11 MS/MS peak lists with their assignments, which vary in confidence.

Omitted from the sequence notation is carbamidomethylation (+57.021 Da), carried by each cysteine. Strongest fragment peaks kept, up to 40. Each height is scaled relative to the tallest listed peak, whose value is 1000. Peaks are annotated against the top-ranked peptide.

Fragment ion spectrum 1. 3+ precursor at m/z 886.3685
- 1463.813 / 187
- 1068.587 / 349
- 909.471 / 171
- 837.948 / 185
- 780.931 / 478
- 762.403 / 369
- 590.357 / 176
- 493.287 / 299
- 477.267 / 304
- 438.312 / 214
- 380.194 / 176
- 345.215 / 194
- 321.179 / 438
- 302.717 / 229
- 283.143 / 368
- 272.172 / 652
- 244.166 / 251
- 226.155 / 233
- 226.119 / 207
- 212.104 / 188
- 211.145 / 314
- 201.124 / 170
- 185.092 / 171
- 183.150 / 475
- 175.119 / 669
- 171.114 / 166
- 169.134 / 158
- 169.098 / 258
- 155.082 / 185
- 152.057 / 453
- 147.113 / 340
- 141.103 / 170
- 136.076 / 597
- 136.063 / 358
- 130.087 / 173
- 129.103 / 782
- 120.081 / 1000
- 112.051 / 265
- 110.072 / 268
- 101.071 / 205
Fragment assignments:
y1 +K	147.113
y3 +SS	321.179
y5 +GV	477.267
y6 +I	590.357
y8 +GD	762.403
y9 +F	909.471
b2 +KP	226.155
b4 +IV	438.312
y1-H2O	129.103
y1-NH3	130.087
b4-NH3^2	211.145
immonium F	120.081
Proposed peptide: KPIVIDS[Phospho]ASEDDDDS[Phospho]FGDIGVSSK via the M+1 peak, very weak; KPIVIDS[Phospho]AS[Phospho]EDDDDSFGDIGVSSK via the M+1 peak, very weak; KPIVIDSAS[Phospho]EDDDDS[Phospho]FGDIGVSSK via the M+1 peak, very weak
Localization is not certain.

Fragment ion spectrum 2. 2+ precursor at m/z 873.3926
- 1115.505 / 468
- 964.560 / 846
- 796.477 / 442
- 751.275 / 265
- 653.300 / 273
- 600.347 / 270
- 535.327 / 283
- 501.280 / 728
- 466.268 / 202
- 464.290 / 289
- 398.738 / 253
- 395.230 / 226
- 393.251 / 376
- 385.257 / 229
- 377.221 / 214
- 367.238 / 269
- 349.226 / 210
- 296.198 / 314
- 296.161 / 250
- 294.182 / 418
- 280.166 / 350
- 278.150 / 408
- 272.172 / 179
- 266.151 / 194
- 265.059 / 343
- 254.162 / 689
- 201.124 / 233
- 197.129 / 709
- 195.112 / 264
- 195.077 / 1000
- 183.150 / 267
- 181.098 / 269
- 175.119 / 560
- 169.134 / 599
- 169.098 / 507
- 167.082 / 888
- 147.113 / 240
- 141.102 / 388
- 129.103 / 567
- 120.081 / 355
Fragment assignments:
y1 +K	147.113
y4 +FAT	466.268
y10	1115.505
a2	129.103
immonium F	120.081
Proposed peptide: GVPS[Phospho]PIGSDQFDFATK, weak

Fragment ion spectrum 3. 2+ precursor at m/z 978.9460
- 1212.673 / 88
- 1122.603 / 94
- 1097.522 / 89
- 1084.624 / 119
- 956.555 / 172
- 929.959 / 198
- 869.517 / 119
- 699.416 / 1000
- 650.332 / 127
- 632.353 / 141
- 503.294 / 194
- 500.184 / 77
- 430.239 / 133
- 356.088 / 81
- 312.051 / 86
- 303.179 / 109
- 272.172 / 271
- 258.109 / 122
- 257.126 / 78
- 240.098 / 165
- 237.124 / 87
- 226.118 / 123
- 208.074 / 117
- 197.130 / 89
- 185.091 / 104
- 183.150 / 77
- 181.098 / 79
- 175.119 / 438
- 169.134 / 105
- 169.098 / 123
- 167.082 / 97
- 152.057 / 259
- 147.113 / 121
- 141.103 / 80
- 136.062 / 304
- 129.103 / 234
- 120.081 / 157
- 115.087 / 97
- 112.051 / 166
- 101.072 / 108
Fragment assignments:
y1 +R	175.119
y2 +Q	303.179
y4 +SI	503.294
y6 +PV	699.416
y8 +GI	869.517
y9 +S	956.555
y10 +Q	1084.624
y11 +Q	1212.673
b3 +S[Phospho]ST	356.088
b3-H3PO4	258.109
immonium Q	101.072
Proposed peptide: S[Phospho]STMEQQQSGIPVSIQR via the M+1 peak, weak; SS[Phospho]TMEQQQSGIPVSIQR via the M+1 peak, very weak; SST[Phospho]MEQQQSGIPVSIQR via the M+1 peak, very weak
Localization is not certain.

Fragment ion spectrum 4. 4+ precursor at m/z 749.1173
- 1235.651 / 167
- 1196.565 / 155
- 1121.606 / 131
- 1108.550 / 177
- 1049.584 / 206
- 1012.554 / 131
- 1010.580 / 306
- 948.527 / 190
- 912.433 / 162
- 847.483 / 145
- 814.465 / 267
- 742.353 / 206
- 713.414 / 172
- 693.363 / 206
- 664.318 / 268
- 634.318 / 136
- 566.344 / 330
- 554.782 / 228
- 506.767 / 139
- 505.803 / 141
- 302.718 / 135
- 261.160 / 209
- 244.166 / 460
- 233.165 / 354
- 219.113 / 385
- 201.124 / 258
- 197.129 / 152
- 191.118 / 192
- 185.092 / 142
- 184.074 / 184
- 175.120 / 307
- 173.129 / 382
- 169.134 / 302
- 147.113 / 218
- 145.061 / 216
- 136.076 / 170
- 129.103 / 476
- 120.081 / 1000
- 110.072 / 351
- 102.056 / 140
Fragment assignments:
y1 +K	147.113
y2 +P	244.166
y5 +PRS[Phospho]	664.318
y7 +TF	912.433
y9 +PV	1108.550
y9^2	554.782
y14^2	742.353
b2 +GS	145.061
b13	1196.565
y1-H2O	129.103
y5-H3PO4	566.344
y6-H3PO4	713.414
y7-H3PO4	814.465
y9-H3PO4	1010.580
y14-H3PO4^2	693.363
int PV-CO	169.134
int LS-CO	173.129
int SP	185.092
int PV	197.129
int LS	201.124
immonium H	110.072
immonium F	120.081
Proposed peptide: GSDGATLAHDLSALSLGSGSSPVTFPRS[Phospho]PK via the M+1 peak, strong
Monoisotopic mass: 2991.4339 Da

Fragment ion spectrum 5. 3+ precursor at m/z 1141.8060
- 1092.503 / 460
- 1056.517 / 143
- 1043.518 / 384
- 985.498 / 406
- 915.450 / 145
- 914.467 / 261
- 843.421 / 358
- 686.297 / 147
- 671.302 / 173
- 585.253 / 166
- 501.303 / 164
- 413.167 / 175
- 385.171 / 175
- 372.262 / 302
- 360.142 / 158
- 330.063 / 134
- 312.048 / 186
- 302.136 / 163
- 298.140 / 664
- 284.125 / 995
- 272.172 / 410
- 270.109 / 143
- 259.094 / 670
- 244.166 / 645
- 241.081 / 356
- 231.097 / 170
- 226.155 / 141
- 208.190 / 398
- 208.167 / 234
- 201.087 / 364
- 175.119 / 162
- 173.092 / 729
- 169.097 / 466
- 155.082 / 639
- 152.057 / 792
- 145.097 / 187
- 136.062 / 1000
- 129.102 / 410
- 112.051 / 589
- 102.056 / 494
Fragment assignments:
y2 +PK	244.166
y3 +K	372.262
y4 +E	501.303
b2 +AT	173.092
b3 +E	302.136
y1-H2O	129.102
y2-H2O	226.155
y8-H3PO4	843.421
y9-H3PO4	914.467
y10-H3PO4	985.498
b2-H2O	155.082
b3-H2O	284.125
b4-H2O	413.167
a2	145.097
int EPA	298.140
int TEE	360.142
int PAES	385.171
int PAESAE	585.253
immonium E	102.056
Proposed peptide: ATEEPAESAETVDTM[Oxidation]DTTADADAAAAS[Phospho]SDEKPK via the M+2 peak, weak; ATEEPAESAETVDTM[Oxidation]DTTADADAAAASS[Phospho]DEKPK via the M+2 peak, very weak
Localization is not certain.

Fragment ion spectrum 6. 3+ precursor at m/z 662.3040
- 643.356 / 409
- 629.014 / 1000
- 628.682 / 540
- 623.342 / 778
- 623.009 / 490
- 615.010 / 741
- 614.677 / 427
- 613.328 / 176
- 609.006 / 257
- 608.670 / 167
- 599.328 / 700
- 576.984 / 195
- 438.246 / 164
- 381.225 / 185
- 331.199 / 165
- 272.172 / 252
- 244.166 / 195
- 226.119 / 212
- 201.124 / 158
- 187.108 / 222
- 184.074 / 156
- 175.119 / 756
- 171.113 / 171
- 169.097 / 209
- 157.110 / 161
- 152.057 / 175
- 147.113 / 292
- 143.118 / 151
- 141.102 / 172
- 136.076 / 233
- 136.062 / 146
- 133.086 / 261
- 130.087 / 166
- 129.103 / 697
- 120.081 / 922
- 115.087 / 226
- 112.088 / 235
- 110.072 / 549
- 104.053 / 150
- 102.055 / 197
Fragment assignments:
y1 +R	175.119
y6	643.356
y1-H2O	157.110
y12-H3PO4^2	599.328
immonium M	104.053
immonium H	110.072
immonium R-NH3	112.088
immonium F	120.081
Proposed peptide: DSMHFAGLT[Phospho]SLTPTGVNR via the M+1 peak, very weak; DSMHFAGLTS[Phospho]LTPTGVNR via the M+1 peak, very weak; DS[Phospho]MHFAGLTSLTPTGVNR via the M+1 peak, very weak; DSMHFAGLTSLT[Phospho]PTGVNR via the M+1 peak, very weak
Localization is not certain.

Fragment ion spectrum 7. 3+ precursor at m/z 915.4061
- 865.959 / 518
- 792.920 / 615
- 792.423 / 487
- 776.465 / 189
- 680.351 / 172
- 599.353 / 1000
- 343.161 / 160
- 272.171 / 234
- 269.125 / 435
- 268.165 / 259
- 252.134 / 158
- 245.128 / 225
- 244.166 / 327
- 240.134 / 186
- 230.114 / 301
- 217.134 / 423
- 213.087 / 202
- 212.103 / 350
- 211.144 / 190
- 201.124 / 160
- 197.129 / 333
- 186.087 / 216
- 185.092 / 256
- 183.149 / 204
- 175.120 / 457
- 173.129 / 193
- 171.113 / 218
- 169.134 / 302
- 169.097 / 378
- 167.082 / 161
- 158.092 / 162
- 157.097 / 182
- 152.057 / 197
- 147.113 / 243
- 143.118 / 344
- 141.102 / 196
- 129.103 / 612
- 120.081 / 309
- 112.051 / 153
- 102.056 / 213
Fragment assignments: no ion series assigned
Proposed peptide: none found

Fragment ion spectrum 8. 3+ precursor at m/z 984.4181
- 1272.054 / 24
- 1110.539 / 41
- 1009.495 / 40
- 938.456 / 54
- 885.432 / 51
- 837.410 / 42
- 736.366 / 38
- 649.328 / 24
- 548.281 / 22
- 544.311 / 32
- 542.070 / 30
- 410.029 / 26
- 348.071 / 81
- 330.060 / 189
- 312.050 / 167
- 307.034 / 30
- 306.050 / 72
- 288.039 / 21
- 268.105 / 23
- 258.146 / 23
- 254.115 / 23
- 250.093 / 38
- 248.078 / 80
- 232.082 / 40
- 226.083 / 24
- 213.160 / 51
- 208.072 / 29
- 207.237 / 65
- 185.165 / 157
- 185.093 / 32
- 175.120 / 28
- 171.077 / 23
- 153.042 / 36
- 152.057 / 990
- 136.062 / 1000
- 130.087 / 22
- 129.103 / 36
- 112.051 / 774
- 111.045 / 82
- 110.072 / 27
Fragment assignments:
y1 +R	175.120
y5	548.281
y6 +T	649.328
y7 +S	736.366
y8 +T	837.410
y9 +T	938.456
y10 +A	1009.495
y11 +T	1110.539
Proposed peptide: DRS[Phospho]N[Deamidated]TM[Oxidation]TTSTTSATTSTTATTSTTTGNR, weak; DRSNTM[Oxidation]TTSTTS[Phospho]ATTSTTATTSTTTGNR via the M+1 peak, very weak; DRSNTM[Oxidation]TTSTTSATTS[Phospho]TTATTSTTTGNR via the M+1 peak, very weak; DRS[Phospho]NTM[Oxidation]TTSTTSATTSTTATTSTTTGNR via the M+1 peak, very weak

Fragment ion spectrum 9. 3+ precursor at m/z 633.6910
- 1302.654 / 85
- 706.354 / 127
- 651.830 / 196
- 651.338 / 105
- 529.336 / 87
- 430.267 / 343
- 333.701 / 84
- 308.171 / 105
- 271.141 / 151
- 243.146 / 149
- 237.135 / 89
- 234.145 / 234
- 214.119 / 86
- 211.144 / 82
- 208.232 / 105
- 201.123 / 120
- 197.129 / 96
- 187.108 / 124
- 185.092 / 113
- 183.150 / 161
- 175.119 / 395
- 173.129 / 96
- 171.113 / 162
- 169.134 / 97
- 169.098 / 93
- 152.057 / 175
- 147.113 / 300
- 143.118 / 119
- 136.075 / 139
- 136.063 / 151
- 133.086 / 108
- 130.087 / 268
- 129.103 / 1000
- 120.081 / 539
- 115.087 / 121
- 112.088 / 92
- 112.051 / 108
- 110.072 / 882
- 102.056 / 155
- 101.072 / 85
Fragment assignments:
y1 +K	147.113
y2 +S	234.145
y4 +PV	430.267
y5 +V	529.336
y6^2 +H	333.701
y1-H2O	129.103
y1-NH3	130.087
int GIH	308.171
immonium H	110.072
immonium R-NH3	112.088
Proposed peptide: RKSLSLPS[Phospho]LGIHVPVSK via the M+1 peak, very weak; RKSLS[Phospho]LPSLGIHVPVSK via the M+1 peak, very weak; RKS[Phospho]LSLPSLGIHVPVSK via the M+1 peak, very weak
Localization is not certain.

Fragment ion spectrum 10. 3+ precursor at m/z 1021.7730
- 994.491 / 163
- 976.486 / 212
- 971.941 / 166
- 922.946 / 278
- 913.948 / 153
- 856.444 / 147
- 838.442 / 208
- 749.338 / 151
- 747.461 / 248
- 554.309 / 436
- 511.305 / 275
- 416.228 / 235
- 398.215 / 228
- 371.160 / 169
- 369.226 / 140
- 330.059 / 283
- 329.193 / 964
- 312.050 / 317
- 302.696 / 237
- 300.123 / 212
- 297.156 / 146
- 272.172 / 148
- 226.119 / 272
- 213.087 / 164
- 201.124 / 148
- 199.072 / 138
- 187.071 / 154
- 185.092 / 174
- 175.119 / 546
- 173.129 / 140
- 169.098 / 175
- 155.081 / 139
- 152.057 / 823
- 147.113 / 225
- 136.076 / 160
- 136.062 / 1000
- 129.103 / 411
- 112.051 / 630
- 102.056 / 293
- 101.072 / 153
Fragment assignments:
y1 +R	175.119
y3 +PG	329.193
b2 +LS	201.124
y4-H3PO4	398.215
y5-H3PO4	511.305
y8-H3PO4	838.442
a2	173.129
immonium Q	101.072
immonium E	102.056
Proposed peptide: LSETASSPIQNGTSEANNASS[Phospho]PTELS[Phospho]PGR via the M+1 peak, very weak; LSETASSPIQNGTSEANNAS[Phospho]SPTELS[Phospho]PGR via the M+1 peak, very weak; LSETASS[Phospho]PIQNGTSEANNASSPTELS[Phospho]PGR via the M+1 peak, very weak
Localization is not certain.

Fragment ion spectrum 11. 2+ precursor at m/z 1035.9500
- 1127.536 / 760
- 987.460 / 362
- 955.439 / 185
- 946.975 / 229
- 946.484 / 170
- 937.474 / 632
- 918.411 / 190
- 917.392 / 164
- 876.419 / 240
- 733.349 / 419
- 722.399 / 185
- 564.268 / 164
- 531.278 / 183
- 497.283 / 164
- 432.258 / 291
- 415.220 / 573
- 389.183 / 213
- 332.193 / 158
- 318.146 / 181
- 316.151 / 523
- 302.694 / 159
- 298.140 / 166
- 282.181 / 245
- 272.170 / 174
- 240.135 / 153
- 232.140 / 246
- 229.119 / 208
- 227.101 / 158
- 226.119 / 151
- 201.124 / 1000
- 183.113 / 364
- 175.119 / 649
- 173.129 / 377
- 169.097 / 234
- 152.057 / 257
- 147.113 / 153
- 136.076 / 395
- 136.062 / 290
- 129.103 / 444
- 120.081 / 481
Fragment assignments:
y1 +R	175.119
y2 +G	232.140
y4 +TV	432.258
y7 +GED	733.349
b2 +VT	201.124
b4 +VD	415.220
y9-H3PO4	917.392
y11-H3PO4	1127.536
y11-H3PO4^2	564.268
b2-H2O	183.113
b3-H2O	282.181
a2	173.129
int DI	229.119
int TVD-H2O	298.140
int TVD	316.151
Proposed peptide: VTVDISDDPIS[Phospho]DGEDTVGR via the M+1 peak, strong
Monoisotopic mass: 2068.8838 Da

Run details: Taxon: Neurospora crassa. Protease used: trypsin. These spectra were measured on Q Exactive.